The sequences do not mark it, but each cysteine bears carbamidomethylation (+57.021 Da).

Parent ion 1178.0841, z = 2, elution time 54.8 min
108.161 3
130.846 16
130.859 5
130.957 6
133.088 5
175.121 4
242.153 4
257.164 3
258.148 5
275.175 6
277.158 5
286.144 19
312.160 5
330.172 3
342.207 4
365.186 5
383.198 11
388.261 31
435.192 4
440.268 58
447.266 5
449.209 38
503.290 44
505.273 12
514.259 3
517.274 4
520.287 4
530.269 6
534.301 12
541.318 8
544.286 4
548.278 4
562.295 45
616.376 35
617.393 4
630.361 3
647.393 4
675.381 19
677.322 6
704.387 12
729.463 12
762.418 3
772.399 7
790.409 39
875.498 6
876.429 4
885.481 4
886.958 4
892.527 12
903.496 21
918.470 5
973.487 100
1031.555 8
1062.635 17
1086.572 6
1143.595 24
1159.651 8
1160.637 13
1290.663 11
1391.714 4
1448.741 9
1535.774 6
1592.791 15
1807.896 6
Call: ELSAFSQGSGTFGLPGDYTPPAR
Assignment confidence: 99%
Formula: C105H155N27O35
Mass error: +15.2 ppm
Share of listed intensity explained: 37%
Cleavages seen: 15 of 22
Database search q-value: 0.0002
Ion assignments:
108.161 3 unassigned
130.846 16 unassigned
130.859 5 unassigned
130.957 6 unassigned
133.088 5 unassigned
175.121 4 y1+
242.153 4 unassigned
257.164 3 unassigned
258.148 5 unassigned
275.175 6 unassigned
277.158 5 unassigned
286.144 19 unassigned
312.160 5 b3-H2O+
330.172 3 b3+
342.207 4 unassigned
365.186 5 unassigned
383.198 11 b4-H2O+
388.261 31 unassigned
435.192 4 unassigned
440.268 58 y4+
447.266 5 unassigned
449.209 38 unassigned
503.290 44 unassigned
505.273 12 unassigned
514.259 3 unassigned
517.274 4 unassigned
520.287 4 a5+
530.269 6 b5-H2O+
534.301 12 unassigned
541.318 8 y5+
544.286 4 unassigned
548.278 4 b5+
562.295 45 unassigned
616.376 35 unassigned
617.393 4 unassigned
630.361 3 unassigned
647.393 4 unassigned
675.381 19 unassigned
677.322 6 unassigned
704.387 12 y6+
729.463 12 unassigned
762.418 3 unassigned
772.399 7 unassigned
790.409 39 unassigned
875.498 6 unassigned
876.429 4 y8+
885.481 4 unassigned
886.958 4 unassigned
892.527 12 unassigned
903.496 21 unassigned
918.470 5 unassigned
973.487 100 y9+
1031.555 8 unassigned
1062.635 17 unassigned
1086.572 6 y10+
1143.595 24 y11+
1159.651 8 unassigned
1160.637 13 unassigned
1290.663 11 y12+
1391.714 4 y13+
1448.741 9 y14+
1535.774 6 y15+
1592.791 15 y16+
1807.896 6 y18+

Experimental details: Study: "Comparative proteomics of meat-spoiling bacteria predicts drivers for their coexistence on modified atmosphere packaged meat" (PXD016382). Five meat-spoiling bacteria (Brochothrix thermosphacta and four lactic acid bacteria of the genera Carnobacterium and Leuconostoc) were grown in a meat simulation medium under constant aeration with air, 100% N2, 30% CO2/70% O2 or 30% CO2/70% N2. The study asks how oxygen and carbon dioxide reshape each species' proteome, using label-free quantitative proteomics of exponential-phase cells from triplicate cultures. Recorded for this sample: material: bacterial cells; medium: meat simulation medium; time: exponential growth phase. Proteins were proteolysed with trypsin. The mass spectrometer used was Q Exactive HF-X, with HCD as the fragmentation method.